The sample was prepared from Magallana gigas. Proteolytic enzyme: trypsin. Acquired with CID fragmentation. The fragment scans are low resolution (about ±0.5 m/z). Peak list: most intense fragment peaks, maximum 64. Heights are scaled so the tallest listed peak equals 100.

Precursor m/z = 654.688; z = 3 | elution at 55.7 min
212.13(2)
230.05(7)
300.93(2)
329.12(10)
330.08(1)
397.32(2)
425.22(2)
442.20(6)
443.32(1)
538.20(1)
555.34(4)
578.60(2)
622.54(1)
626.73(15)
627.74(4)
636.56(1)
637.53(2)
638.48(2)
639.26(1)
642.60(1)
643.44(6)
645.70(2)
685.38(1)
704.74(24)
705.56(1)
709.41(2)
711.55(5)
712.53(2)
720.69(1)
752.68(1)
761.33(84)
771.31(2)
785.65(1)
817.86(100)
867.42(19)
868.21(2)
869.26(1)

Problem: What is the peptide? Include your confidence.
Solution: DNVIIRPGQM(ox)LSVTFQK (0.98)

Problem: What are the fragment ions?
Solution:
b2 230.05
b3 329.12
b4-17 425.22
b4 442.20
b4 isotope 443.32
b5 555.34
y11(2+) 626.73
y12(2+) 704.74
y13(2+) 761.33
y14(2+) 817.86
y15(2+) 867.42

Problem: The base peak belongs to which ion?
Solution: m/z 817.86 is due to y14(2+), that is, the last 14 residues (IIRPGQMLSVTFQK), charge 2+.

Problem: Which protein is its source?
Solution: Copper acquisition factor BIM1-like domain-containing protein (A0A8W8MXZ2), residues 60 to 76 (other genes whose proteins hold it: 1).

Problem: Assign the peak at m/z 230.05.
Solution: You are looking at b2 at m/z 230.05, which corresponds to the first 2 residues (DN), charge 1+.